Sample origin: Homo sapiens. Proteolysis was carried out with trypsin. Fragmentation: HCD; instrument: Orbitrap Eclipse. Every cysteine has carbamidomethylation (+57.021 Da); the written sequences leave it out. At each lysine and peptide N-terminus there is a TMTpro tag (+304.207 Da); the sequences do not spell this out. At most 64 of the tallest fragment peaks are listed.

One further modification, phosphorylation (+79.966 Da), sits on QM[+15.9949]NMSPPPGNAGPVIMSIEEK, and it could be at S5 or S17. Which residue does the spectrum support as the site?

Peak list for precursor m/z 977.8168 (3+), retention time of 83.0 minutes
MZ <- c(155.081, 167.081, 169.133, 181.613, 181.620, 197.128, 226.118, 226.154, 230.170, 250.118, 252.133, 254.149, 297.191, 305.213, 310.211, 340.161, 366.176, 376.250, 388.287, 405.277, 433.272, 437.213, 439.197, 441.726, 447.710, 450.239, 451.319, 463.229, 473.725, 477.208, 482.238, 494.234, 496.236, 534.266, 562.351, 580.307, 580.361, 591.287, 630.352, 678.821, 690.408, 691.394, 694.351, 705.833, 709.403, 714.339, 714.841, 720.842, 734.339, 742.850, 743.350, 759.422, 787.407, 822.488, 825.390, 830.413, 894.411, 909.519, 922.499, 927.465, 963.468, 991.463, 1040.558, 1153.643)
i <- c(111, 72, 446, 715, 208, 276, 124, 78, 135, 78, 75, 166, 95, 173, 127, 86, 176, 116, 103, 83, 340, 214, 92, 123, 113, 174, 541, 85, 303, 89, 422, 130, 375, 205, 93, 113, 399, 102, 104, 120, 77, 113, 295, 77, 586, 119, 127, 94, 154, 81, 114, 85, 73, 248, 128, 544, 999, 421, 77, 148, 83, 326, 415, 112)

There is a fit between y5 at 909.519, y6 at 1040.558 and y7 at 1153.643 and S5, and none between y5 at 909.519, y6 at 1040.558 and y7 at 1153.643 and S17. Site: S5. Peptide: QM[+15.9949]NMS[+79.9663]PPPGNAGPVIMSIEEK.

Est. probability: 0.99
Fragment matches: AGP internal = 226.12 | PPG internal = 252.13 | GPV internal = 254.15 | cleaved tag = 305.21 | PVI internal = 310.21 | PGNA internal = 340.16 | PPGN internal = 366.18 | a1 = 405.28 | b1 = 433.27 | PPGNA internal = 437.21 | y1 = 451.32 | PPPGN internal = 463.23 | PPGNAG internal = 494.23 | PPPGNA internal = 534.27 | y2-H2O = 562.35 | b2 = 580.31 | y2 = 580.36 | b3-CH4SO = 630.35 | y3-H2O = 691.39 | b3 = 694.35 | y3 = 709.40 | y4 = 822.49 | b4 = 825.39 | b5-H3PO4 = 894.41 | y5 = 909.52 | b6-H3PO4 = 991.46 | y6 = 1040.56 | y7 = 1153.64